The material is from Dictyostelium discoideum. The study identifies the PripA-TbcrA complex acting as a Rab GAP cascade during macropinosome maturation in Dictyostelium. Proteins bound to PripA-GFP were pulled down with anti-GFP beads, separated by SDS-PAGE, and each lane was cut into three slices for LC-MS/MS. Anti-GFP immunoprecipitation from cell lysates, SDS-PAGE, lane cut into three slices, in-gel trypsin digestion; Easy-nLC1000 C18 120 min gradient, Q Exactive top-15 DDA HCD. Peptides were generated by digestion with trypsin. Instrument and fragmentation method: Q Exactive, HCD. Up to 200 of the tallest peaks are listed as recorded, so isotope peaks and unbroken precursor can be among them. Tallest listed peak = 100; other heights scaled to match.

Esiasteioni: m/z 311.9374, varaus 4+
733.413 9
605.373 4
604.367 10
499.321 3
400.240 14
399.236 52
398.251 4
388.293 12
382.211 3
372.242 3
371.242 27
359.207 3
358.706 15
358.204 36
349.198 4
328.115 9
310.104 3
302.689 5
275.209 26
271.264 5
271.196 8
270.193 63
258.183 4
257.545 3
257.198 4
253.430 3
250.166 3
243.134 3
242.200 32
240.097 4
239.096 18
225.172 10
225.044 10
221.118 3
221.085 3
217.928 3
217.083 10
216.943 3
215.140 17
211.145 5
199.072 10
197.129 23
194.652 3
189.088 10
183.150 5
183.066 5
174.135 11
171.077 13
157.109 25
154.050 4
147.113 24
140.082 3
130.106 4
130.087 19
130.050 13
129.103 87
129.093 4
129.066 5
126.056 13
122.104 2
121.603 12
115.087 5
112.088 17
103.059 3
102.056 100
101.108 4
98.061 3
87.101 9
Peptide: RLEIESEIKK
ID confidence: almost certain, 99%
Mods: none
Backbone bonds with an ion: 7 of 9
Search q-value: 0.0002
Precursor neutral mass: 1243.720 Da
Residues the ladder does not order: R1-L2, S6-E7
Ion assignments: Imm-K (101.108) | Imm-E (102.056) | Imm-E M+1 (103.059) | Imm-R-NH3 (112.088) | y(1)-H2O (129.103) | y(1)-NH3 (130.087) | y(1)-H2O M+1 (130.106) | y(1) (147.113) | int(ES-CO) (189.088) | y(3)^2+ (194.652) | int(ES-H2O) (199.072) | int(LE-CO) (215.140) | int(ES) (217.083) | a(2) (242.200) | int(LE) (243.134) | y(4)-H2O^2+ (250.166) | y(2)-H2O (257.198) | y(2)-NH3 (258.183) | b(2) (270.193) | b(2) M+1 (271.196) | y(2) (275.209) | y(5)^2+ (302.689) | y(6)-H2O^2+ (358.204) | y(6)-H2O^2+ M+1 (358.706) | y(6)-H2O^2+ M+2 (359.207) | a(3) (371.242) | a(3) M+1 (372.242) | b(3)-NH3 (382.211) | y(3) (388.293) | b(3) (399.236) | b(3) M+1 (400.240) | y(4)-H2O (499.321) | y(5) (604.367) | y(5) M+1 (605.373) | y(6) (733.413)